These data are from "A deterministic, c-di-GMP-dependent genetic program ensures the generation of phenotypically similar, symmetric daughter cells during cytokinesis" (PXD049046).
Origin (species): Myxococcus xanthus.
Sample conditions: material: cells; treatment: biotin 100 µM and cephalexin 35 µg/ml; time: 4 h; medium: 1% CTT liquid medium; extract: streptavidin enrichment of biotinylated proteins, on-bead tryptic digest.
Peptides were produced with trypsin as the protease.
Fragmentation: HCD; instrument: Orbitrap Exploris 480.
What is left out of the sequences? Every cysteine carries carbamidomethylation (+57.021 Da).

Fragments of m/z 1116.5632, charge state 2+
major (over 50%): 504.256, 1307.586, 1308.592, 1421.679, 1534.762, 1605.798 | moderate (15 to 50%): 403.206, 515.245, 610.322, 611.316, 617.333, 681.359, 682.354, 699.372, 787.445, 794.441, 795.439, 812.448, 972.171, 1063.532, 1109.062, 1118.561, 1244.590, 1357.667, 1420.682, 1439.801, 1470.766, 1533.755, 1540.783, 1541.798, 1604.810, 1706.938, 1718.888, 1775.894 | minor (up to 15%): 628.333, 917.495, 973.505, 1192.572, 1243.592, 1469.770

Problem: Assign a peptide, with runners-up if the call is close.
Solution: TLDQGLALLDEM(+15.99)EGLLTNNR
Probability: 0.99

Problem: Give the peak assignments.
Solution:
403.206  y3
504.256  y4
515.245  b5
610.322  b6-18
611.316  b6-17
617.333  y5
628.333  b6
681.359  b7-18
699.372  b7
787.445  y7
794.441  b8-18
795.439  b8-17
812.448  b8
1063.532  y9
1192.572  y10
1243.592  y11-64
1307.586  y11
1308.592  y11+i
1420.682  y12
1469.770  y13-64
1470.766  y13-64+i
1533.755  y13
1604.810  y14

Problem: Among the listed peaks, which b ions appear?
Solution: b5, b6, b7 and b8.

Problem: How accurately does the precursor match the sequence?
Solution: The calculated m/z is 1116.5625, so the error is +0.7 ppm.

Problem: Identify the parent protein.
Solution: NADH-quinone oxidoreductase subunit D (nuoD, Q1D8S7), residues 199 to 218.